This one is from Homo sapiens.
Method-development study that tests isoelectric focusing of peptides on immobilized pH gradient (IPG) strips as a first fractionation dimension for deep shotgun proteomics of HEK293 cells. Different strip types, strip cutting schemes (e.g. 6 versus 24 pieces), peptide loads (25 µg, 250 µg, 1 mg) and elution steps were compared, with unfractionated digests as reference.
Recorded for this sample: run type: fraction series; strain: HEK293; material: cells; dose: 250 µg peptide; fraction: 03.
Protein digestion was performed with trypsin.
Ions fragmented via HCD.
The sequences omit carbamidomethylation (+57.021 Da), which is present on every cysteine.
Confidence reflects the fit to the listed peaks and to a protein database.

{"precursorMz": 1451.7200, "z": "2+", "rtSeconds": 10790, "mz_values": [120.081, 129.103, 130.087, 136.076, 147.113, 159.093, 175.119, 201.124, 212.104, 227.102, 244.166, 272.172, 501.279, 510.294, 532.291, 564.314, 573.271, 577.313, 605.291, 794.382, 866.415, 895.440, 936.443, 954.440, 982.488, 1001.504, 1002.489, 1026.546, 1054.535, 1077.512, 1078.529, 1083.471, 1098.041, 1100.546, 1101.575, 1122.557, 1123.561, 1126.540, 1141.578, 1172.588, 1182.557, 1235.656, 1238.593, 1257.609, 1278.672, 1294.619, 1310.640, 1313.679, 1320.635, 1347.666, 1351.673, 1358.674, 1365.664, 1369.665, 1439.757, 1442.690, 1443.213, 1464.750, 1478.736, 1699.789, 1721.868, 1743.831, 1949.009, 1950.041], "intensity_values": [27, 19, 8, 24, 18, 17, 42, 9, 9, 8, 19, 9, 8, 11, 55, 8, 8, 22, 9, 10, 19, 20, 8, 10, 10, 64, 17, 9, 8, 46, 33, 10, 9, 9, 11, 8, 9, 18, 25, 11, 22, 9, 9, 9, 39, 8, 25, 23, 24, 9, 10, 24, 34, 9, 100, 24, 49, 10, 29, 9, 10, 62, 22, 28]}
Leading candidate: WPGSSLYYEVEILSHDSTSQLYTVK (0.90)
Modifications: none
Calculated monoisotopic mass: 2901.4073 Da
Mass error: +6.3 ppm
Share of listed intensity explained: 37%
Protein match: Delta(14)-sterol reductase LBR (LBR, Q14739)
Species: Homo sapiens
Peak labels:
ion	m/z
y1-H2O	129.10
y1-NH3	130.09
immonium Y	136.08
y1	147.11
immonium W	159.09
y4	510.29
b8-H2O	936.44
b8	954.44
y9	1026.55
b9	1083.47
y10-H2O	1123.56
y10	1141.58
b10	1182.56
b23-NH3²⁺	1320.64
y12-H2O	1347.67
y24²⁺	1358.67
y12	1365.66
b24-H2O²⁺	1369.67
precursor-H2O²⁺	1442.69
precursor-NH3²⁺	1443.21
y13	1478.74
b15-H2O	1743.83
y17	1949.01